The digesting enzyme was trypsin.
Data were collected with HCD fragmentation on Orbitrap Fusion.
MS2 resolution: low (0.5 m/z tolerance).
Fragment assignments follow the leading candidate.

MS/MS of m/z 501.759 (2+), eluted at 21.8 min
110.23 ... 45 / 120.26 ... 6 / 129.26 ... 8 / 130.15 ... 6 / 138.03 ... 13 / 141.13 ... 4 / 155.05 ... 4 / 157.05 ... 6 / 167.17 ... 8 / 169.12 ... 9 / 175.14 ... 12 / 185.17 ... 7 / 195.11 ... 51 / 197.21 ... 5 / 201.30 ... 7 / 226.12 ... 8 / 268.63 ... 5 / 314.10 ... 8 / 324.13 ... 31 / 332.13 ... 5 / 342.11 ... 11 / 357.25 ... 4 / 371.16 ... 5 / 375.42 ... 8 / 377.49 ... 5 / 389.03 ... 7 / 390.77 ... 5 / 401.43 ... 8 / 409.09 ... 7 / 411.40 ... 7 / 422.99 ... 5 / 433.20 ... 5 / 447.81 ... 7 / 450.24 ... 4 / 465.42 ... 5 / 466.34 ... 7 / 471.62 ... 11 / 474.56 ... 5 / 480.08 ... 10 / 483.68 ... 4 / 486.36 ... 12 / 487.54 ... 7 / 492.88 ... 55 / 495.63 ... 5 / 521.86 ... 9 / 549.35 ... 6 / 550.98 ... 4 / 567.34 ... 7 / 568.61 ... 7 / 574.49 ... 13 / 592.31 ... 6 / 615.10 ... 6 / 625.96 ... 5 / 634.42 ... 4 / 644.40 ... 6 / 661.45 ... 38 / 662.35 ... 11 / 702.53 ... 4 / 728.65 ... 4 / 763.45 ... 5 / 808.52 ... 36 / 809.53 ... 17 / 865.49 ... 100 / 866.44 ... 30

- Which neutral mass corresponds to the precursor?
  It is 1001.503 Da, since (m/z − 1.00728) × 2 gives that value.

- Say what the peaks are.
  120.26 Imm-F | 157.05 y1-H2O | 167.17 a2 | 175.14 y1 | 195.11 b2 | 314.10 a3 | 324.13 b3-H2O | 342.11 b3 | 486.36 y5-NH3 | 492.88 p-H2O 2+ | 574.49 y6 | 661.45 y7 | 662.35 y7 M+1 | 808.52 y8 | 809.53 y8 M+1 | 865.49 y9 | 866.44 y9 M+1

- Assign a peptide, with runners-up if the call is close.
  HGFSASGLAR (0.99)

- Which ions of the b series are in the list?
  b2 and b3.

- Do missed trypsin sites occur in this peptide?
  It has none.

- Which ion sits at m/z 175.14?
  The signal at m/z 175.14 corresponds to y1, namely the last residue (R), charge 1+.

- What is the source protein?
  DNA-binding protein (BK022_08630, A0A1S1P7D0), residues 18 to 27.